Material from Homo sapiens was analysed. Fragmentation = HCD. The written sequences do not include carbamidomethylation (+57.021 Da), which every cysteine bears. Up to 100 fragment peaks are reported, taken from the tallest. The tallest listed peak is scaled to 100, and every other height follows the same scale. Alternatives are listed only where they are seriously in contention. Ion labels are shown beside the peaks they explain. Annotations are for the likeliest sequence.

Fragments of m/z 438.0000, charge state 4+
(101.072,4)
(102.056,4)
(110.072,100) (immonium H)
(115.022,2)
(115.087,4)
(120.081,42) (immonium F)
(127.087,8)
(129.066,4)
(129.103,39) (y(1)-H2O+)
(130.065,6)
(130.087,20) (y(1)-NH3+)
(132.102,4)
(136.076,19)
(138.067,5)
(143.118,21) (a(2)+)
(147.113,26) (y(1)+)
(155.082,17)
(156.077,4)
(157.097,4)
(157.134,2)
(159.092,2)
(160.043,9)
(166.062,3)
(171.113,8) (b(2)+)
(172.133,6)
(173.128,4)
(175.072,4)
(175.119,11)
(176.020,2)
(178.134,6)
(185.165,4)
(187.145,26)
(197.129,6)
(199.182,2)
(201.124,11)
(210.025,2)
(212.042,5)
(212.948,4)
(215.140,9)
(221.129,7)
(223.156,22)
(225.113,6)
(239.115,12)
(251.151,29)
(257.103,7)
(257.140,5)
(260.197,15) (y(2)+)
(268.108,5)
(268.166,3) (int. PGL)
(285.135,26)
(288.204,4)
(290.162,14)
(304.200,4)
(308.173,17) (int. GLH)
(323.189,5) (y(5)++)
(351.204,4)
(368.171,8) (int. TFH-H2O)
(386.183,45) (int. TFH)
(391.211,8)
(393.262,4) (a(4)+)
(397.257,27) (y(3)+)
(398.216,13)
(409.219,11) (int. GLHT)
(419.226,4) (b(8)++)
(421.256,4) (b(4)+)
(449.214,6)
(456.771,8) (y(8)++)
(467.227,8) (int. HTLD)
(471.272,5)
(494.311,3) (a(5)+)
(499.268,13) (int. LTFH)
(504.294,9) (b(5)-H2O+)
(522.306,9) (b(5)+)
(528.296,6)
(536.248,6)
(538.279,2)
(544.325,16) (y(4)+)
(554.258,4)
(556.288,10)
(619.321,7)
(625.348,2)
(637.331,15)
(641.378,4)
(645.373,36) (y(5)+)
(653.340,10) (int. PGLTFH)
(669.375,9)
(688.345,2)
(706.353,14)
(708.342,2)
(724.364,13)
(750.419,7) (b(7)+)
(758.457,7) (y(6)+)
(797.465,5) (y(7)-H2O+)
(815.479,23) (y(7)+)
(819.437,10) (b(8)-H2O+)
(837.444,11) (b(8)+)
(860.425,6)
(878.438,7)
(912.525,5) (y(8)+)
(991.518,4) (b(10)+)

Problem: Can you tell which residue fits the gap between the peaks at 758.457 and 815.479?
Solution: Measured gap 57.022 versus residue mass 57.021: a match to glycine (G).

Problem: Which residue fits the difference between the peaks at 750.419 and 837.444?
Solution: Observed 87.025, residue mass 87.032, matched to serine (S).

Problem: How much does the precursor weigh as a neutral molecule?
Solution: Taking the proton mass 1.00728 off the m/z and then multiplying by 4 gives 1747.971 Da.

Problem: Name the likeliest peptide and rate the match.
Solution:
- LGLHTLDSPGLTFHIK (confidence 98%)

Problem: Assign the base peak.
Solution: The peak at m/z 110.072 is immonium H: the immonium ion of histidine.